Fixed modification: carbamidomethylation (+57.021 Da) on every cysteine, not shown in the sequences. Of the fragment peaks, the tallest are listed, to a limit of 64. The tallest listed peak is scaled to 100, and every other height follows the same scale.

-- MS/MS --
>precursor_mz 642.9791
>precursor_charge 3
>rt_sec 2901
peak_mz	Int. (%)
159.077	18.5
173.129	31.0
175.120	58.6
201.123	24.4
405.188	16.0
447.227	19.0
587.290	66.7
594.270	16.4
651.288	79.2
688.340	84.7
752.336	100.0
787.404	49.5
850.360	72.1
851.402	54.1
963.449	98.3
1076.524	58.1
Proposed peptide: SDGEKGEFLIVTGM[+15.9949]SGAGR [0.90]
Mods: oxidation on M14
Elemental formula: C80H131N23O30S
Calculated monoisotopic mass: 1925.9153 Da
Precursor mass error: +0.1 ppm
Explained intensity: 98%
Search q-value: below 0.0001
Measured neutral mass: 1925.915 Da
Residues whose order the peaks leave open: S1-F8, S15-G18
Fragment assignments:
752.336: y(8)
963.449: b(9)
688.340: y(8)-CH4SO
651.288: y(7)
850.360: b(8)
587.290: y(7)-CH4SO
175.120: y(1)
1076.524: b(10)
851.402: y(9)
787.404: y(9)-CH4SO
173.129: int. VT-CO
201.123: int. VT
447.227: y(5)
159.077: int. TG
594.270: y(6)

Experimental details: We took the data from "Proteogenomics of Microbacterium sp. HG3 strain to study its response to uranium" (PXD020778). The sample comes from Microbacterium sp. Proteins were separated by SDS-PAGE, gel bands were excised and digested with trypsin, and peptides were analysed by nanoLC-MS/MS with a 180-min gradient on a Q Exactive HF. Sample conditions: strain: HG3. Digestion enzyme: trypsin. Instrument used: Q Exactive HF.